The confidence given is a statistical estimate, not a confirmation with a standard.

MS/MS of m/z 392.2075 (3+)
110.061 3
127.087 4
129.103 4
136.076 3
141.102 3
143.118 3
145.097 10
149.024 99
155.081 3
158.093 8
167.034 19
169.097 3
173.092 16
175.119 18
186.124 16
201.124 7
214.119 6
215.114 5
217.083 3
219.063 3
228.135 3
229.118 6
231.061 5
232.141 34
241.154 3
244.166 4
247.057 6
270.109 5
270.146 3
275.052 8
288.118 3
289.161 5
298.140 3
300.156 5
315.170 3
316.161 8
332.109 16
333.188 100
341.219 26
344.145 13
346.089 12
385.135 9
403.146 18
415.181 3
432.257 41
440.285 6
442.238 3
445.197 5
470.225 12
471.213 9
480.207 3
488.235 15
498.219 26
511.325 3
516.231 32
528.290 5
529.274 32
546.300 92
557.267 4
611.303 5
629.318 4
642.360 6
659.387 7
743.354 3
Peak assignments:
y1: 175.119
y2: 232.141
y3: 333.188
y4: 432.257
y5: 546.300
y6: 659.387
b2: 173.092
b3: 288.118
b4: 403.146
b5: 516.231
b6: 629.318
b7: 743.354
y1-NH3: 158.093
y2-NH3: 215.114
y3-NH3: 316.161
y5-H2O: 528.290
y5-NH3: 529.274
y6-NH3: 642.360
b2-H2O: 155.081
b3-H2O: 270.109
b4-H2O: 385.135
b5-H2O: 498.219
b6-H2O: 611.303
a2: 145.097
a5: 488.235
internal NV-CO: 186.124
internal VT: 201.124
internal NV: 214.119
internal TD: 217.083
internal IN: 228.135
internal DL: 229.118
internal DD: 231.061
internal TDD: 332.109
internal LIN: 341.219
internal DDL: 344.145
internal LINV: 440.285
internal TDDL: 445.197
ID: ATDDLINVTGR
Reliability: firm, 99%
Modifications: none; Matched intensity: 73%; Cleavages seen: 9 of 10; Protein match: Lariat debranching enzyme (DBR1, Q9UK59); Precursor neutral mass: 1173.601 Da

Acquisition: The sample was taken from Homo sapiens. The peptides come from proteins digested with trypsin. The technique used to fragment the peptides was HCD.